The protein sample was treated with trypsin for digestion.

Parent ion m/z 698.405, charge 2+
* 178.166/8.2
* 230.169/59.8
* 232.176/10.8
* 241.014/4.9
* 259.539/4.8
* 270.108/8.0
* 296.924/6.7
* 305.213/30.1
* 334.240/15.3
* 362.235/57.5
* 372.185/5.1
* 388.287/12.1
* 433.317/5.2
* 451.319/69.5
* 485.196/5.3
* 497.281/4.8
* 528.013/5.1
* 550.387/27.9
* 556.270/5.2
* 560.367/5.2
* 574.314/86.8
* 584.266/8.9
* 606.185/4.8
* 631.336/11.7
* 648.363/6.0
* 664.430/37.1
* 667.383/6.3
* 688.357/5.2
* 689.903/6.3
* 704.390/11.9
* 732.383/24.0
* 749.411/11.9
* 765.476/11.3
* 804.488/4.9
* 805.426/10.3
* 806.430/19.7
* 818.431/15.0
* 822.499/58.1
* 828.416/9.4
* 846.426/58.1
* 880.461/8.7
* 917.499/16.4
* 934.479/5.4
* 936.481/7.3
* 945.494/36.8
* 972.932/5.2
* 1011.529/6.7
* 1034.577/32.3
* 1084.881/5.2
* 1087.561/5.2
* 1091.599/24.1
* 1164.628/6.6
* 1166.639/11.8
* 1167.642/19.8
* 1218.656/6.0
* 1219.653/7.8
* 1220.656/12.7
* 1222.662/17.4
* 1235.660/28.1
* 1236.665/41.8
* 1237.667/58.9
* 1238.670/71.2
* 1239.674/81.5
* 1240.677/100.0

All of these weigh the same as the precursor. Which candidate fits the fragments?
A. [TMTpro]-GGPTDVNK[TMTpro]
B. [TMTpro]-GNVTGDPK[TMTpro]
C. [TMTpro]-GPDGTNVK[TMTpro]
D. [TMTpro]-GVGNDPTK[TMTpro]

Answer: C, [TMTpro]-GPDGTNVK[TMTpro].

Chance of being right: 99%
Peak assignments: 270.108 int(PDG), 305.213 intact tag, 334.240 a(1), 362.235 b(1), 372.185 int(GTNV), 451.319 y(1), 485.196 int(PDGTN), 550.387 y(2), 574.314 b(3), 584.266 int(PDGTNV), 631.336 b(4), 664.430 y(3), 704.390 a(5), 732.383 b(5), 765.476 y(4), 804.488 y(5)-H2O, 818.431 a(6), 822.499 y(5), 828.416 b(6)-H2O, 846.426 b(6), 917.499 a(7), 945.494 b(7), 1034.577 y(7)